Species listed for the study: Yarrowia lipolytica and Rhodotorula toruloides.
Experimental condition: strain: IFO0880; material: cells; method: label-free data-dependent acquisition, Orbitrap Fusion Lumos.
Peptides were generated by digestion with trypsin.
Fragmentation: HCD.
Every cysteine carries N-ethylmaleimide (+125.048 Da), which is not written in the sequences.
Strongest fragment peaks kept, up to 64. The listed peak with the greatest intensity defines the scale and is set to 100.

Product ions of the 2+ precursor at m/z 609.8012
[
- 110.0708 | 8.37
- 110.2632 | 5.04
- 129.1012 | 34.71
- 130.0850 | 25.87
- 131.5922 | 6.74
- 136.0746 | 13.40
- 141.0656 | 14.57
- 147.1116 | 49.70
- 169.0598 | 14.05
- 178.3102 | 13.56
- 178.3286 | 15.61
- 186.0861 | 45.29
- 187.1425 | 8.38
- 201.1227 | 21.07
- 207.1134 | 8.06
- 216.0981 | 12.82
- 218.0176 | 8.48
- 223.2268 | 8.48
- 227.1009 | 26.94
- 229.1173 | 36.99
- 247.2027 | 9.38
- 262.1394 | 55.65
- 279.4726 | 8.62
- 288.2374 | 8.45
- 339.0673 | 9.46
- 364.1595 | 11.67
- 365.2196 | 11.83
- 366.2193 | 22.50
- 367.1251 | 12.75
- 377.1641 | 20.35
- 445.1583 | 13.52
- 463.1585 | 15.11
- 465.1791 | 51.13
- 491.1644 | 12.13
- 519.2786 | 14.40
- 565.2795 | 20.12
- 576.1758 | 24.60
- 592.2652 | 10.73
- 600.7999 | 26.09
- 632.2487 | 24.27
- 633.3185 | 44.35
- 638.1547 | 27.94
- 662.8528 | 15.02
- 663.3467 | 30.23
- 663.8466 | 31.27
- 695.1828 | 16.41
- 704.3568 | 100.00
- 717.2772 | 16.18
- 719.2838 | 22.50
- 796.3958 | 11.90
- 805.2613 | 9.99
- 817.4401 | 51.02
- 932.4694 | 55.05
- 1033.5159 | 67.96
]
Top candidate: ANTDLANSDGLK
Match probability: 0.99
Error: -0.8 ppm
Share of listed intensity explained: 49%
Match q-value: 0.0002
Observed mass: 1217.588 Da
Cleavage: one end was not made by the enzyme
Order taken from the database: A1-N2, S8-L11
Peak assignments:
129.1012,y1-H2O
130.0850,y1-NH3
147.1116,y1
169.0598,b2-NH3
186.0861,b2
201.1227,internal DL-CO
216.0981,internal NT
229.1173,internal DL
519.2786,y5
565.2795,y11-H2O(2+)
600.7999,precursor-H2O(2+)
633.3185,y6
704.3568,y7
817.4401,y8
932.4694,y9
1033.5159,y10